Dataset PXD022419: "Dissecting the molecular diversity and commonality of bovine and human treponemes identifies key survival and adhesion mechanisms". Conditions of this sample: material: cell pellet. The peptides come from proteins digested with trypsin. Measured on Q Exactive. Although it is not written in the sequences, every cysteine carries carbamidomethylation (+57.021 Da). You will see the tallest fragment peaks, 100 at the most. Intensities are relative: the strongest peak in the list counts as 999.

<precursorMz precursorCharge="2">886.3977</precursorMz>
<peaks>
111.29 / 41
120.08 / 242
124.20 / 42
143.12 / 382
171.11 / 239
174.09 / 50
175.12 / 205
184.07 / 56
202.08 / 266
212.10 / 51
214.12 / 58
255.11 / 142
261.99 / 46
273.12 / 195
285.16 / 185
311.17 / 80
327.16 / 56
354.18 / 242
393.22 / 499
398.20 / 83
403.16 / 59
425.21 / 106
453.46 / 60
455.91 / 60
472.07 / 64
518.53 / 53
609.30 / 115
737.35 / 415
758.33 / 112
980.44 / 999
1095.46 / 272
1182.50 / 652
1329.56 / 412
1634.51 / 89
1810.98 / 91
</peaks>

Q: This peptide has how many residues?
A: Residues: 18.

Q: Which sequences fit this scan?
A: AVNSAFSDGGEGATDFAR (high)

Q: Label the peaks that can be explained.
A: 120.08 = immonium F, 143.12 = a2, 171.11 = b2, 174.09 = internal NS-CO, 175.12 = y1, 184.07 = internal NS-H2O, 202.08 = internal NS, 214.12 = internal VN, 255.11 = internal NSA-H2O, 273.12 = internal NSA, 285.16 = b3, 354.18 = b4-H2O, 393.22 = y3, 425.21 = b5-H2O, 609.30 = y5, 737.35 = y7, 980.44 = y10, 1095.46 = y11, 1182.50 = y12, 1329.56 = y13

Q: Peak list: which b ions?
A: b2 and b3.